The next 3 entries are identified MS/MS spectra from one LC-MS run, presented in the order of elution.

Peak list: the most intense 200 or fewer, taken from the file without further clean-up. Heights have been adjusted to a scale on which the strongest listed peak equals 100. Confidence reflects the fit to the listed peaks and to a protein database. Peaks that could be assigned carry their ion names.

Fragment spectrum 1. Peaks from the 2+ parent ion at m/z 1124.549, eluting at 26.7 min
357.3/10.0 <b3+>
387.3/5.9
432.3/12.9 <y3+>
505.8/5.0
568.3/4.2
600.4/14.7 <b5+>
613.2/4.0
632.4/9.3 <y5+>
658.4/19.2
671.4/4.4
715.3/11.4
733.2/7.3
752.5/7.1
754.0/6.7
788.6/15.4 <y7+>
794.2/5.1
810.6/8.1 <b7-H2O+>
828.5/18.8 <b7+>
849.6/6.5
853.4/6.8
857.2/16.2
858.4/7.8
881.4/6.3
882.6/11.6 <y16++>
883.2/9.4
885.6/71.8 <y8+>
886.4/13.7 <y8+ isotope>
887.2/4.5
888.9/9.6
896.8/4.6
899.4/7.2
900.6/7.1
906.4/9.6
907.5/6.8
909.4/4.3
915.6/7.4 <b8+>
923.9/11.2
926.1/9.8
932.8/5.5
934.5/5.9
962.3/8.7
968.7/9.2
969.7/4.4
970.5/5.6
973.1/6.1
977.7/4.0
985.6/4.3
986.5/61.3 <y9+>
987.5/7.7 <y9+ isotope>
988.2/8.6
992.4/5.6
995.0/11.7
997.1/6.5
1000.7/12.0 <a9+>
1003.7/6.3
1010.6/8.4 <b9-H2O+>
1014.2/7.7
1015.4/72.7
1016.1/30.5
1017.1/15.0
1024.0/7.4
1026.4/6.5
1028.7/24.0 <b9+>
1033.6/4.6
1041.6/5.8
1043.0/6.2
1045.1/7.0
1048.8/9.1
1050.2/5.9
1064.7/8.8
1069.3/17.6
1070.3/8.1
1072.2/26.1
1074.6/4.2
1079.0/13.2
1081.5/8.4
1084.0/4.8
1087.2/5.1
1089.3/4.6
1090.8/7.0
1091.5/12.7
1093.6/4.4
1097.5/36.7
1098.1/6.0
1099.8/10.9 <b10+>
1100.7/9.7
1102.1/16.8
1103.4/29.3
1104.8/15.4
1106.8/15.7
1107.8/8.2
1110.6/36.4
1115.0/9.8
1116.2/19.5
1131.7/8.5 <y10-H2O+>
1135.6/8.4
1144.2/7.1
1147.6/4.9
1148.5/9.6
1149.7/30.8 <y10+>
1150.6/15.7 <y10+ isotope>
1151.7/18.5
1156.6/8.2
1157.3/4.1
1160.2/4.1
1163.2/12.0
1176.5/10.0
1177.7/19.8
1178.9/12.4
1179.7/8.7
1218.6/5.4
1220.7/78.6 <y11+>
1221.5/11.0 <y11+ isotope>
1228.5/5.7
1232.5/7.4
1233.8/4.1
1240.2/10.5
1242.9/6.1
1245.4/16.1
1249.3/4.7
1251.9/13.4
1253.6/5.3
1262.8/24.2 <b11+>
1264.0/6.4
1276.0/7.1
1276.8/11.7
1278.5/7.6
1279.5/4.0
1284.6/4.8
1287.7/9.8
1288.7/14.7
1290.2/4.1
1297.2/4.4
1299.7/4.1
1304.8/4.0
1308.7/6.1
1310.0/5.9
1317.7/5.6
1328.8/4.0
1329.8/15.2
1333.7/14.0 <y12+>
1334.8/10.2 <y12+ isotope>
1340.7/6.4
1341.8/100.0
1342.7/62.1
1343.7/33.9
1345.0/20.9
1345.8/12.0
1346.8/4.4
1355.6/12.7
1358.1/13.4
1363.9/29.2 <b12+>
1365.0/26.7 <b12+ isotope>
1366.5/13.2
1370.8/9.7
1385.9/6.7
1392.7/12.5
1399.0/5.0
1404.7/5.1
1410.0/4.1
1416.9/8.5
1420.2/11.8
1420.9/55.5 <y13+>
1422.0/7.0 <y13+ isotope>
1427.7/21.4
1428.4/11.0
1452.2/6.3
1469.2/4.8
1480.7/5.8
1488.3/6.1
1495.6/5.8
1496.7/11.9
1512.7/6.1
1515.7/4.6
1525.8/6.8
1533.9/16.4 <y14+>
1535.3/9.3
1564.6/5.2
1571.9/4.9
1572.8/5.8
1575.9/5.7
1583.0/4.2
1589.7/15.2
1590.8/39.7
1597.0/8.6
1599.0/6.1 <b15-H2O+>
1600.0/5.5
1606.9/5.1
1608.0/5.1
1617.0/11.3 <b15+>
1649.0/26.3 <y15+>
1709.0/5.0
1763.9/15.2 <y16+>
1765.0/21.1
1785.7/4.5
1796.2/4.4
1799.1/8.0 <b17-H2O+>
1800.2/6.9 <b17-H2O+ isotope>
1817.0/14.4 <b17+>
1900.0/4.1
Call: LENKDDLSIAYTPGVAEPC(+57.02)R - 0.99
PTMs: carbamidomethylation on C19

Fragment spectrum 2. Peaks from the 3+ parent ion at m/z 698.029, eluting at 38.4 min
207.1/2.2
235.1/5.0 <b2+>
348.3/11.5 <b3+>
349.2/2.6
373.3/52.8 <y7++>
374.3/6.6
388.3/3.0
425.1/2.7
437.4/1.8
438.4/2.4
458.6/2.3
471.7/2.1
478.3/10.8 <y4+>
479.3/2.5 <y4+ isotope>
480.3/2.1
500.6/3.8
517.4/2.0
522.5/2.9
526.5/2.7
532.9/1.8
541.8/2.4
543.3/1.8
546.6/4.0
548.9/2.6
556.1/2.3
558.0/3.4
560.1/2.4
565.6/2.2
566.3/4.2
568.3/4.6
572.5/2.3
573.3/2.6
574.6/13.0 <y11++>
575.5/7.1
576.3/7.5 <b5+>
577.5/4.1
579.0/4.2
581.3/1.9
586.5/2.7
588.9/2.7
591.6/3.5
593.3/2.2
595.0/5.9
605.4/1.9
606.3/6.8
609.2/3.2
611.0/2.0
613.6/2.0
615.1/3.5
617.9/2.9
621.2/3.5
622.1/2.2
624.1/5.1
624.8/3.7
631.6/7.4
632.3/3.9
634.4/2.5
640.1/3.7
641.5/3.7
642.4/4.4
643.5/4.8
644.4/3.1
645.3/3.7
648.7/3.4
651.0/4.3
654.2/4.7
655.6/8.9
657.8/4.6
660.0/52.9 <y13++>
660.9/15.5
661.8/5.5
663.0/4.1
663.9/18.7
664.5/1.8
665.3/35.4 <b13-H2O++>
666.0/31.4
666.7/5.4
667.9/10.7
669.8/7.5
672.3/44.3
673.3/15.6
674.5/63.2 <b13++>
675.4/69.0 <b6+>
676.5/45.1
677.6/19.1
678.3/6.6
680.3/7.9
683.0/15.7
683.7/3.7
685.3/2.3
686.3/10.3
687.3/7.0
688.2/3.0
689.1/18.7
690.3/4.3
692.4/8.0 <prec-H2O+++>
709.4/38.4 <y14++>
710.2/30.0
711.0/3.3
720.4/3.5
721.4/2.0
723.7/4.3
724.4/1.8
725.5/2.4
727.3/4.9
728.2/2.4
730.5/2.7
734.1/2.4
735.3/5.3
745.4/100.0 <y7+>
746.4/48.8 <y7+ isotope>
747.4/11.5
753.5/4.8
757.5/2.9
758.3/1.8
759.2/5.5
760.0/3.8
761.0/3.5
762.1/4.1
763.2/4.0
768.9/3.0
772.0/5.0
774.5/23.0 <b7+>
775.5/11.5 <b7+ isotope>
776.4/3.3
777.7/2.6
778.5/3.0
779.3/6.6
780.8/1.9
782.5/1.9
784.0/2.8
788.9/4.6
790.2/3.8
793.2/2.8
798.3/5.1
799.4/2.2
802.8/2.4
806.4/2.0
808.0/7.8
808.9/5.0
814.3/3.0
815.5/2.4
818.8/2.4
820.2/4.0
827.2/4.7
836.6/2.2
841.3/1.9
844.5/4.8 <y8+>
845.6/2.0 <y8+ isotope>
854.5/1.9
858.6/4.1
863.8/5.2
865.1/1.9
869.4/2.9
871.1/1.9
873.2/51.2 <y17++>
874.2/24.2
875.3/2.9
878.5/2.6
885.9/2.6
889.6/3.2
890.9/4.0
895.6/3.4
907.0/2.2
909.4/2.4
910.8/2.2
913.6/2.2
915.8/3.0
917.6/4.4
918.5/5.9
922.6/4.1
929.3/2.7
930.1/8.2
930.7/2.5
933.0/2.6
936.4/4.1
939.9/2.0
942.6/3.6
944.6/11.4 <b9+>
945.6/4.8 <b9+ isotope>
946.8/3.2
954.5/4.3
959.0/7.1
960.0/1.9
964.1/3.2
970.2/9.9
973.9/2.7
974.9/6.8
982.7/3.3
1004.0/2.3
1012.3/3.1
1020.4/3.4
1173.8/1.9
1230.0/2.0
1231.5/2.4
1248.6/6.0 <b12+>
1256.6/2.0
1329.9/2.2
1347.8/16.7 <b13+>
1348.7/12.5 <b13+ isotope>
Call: SFIPMVVGLGC(+57.02)SVPGIMATR - 0.99
PTMs: carbamidomethylation on C11

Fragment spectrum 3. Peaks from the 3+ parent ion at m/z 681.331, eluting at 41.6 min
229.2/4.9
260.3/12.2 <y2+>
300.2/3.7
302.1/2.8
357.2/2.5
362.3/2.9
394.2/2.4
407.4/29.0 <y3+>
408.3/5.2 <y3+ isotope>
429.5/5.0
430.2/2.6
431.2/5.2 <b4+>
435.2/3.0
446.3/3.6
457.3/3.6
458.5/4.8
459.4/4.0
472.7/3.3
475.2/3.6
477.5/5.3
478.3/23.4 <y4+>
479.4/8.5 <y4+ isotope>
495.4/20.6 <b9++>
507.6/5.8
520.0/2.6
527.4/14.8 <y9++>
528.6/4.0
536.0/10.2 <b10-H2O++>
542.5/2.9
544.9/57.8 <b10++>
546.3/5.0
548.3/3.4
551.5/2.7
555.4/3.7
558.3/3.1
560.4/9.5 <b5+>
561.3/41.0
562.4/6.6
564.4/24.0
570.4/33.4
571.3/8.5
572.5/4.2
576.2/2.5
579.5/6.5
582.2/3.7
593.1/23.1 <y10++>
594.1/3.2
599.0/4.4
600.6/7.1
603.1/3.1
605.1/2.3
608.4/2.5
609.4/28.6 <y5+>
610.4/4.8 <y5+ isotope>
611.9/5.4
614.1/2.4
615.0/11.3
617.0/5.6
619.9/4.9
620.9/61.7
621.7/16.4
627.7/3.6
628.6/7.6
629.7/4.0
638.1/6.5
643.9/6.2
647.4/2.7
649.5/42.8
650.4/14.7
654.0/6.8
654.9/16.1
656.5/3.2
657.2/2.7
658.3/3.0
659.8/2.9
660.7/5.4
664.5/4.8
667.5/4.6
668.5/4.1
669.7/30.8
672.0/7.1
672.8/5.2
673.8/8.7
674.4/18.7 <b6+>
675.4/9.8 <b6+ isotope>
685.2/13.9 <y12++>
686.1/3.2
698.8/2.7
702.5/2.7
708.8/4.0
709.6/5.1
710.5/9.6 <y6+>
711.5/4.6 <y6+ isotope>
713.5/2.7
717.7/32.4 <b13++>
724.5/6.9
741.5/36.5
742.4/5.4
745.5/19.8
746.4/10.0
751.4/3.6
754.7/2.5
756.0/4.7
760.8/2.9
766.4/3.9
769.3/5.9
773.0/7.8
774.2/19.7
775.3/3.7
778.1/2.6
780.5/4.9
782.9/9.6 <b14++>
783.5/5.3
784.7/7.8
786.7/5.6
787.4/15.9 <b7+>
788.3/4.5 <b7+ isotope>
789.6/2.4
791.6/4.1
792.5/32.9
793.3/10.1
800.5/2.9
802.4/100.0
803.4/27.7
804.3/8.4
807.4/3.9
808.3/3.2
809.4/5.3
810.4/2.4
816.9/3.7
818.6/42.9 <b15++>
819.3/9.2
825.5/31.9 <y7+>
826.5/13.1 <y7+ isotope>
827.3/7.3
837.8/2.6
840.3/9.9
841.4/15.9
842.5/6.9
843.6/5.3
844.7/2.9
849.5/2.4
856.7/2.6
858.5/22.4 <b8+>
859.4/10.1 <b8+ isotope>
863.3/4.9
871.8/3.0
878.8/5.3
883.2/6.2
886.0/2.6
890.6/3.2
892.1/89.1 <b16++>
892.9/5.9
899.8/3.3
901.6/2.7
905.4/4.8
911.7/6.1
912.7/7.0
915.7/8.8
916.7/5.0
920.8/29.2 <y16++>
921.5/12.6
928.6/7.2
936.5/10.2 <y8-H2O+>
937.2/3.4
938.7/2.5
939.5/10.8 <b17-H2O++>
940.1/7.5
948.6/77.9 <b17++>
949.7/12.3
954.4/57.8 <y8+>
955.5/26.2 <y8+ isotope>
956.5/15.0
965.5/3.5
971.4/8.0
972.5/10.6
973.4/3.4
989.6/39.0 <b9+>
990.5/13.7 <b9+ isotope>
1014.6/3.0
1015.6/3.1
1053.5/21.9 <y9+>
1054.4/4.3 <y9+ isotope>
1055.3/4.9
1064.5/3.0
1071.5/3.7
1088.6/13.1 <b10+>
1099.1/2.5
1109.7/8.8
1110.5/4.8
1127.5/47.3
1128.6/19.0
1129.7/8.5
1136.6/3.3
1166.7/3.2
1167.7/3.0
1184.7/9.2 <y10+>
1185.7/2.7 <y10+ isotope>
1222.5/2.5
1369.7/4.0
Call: TTLDENLAMVEDTMAFLK - 0.99
PTMs: none

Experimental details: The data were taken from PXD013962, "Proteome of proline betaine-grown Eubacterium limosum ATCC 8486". organism=Eubacterium limosum. The sample: strain: ATCC 8486; material: cells; medium: defined medium with 50 mM proline betaine; treatment: growth substrate proline betaine. Enzyme used for proteolysis: trypsin. The peptides were measured on Orbitrap Fusion. The fragment scans are low resolution (about ±0.5 m/z).